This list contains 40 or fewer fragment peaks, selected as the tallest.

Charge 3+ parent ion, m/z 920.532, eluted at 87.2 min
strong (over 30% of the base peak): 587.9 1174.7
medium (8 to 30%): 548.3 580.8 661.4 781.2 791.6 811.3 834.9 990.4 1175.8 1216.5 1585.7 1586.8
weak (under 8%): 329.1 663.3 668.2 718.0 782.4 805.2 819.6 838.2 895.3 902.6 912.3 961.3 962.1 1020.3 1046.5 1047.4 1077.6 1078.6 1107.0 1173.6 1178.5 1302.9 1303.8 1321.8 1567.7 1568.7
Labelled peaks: 329.1 (b_3); 548.3 (y_2); 580.8 (b_12-H2O++); 587.9 (y_5++); 661.4 (y_6++); 663.3 (b_13++); 668.2 (b_6); 718.0 (y_7++); 781.2 (b_7); 791.6 (y_8++); 811.3 (y_17+++); 834.9 (y_18+++); 838.2 (b_8); 895.3 (b_9); 990.4 (y_13++); 1046.5 (y_14++); 1077.6 (y_4); 1107.0 (b_18++); 1174.7 (y_5); 1175.8 (y_5 M+1); 1178.5 (b_12); 1216.5 (y_17++); 1303.8 (y_6-H2O); 1321.8 (y_6); 1567.7 (b_15-H2O); 1568.7 (b_15-H2O M+1); 1585.7 (b_15); 1586.8 (b_15 M+1)
Proposed peptide: C[Carbamidomethyl]PAPELLGGPSVFLFPPK[TMTpro]PK[TMTpro]
Match confidence: 99%
Modified residues: carbamidomethylation on C1, a TMTpro tag on K18 and a TMTpro tag on K20; Molecular formula: C119[13C]14H209N25[15N]4O31S; Theoretical neutral mass: 2758.5741 Da; Cleavages seen: 12 of 19; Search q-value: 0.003; Measured neutral mass: 2758.574 Da; Order taken from the database: C1-P2, P4-L6, P10-V12, P17-K18, P19-K20

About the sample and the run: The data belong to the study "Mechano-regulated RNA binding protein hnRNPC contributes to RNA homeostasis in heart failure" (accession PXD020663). Sample species: Homo sapiens. Protease: trypsin. Acquisition details: instrument Orbitrap Fusion Lumos, fragmentation CID. Fragment m/z values are accurate only to about 0.5.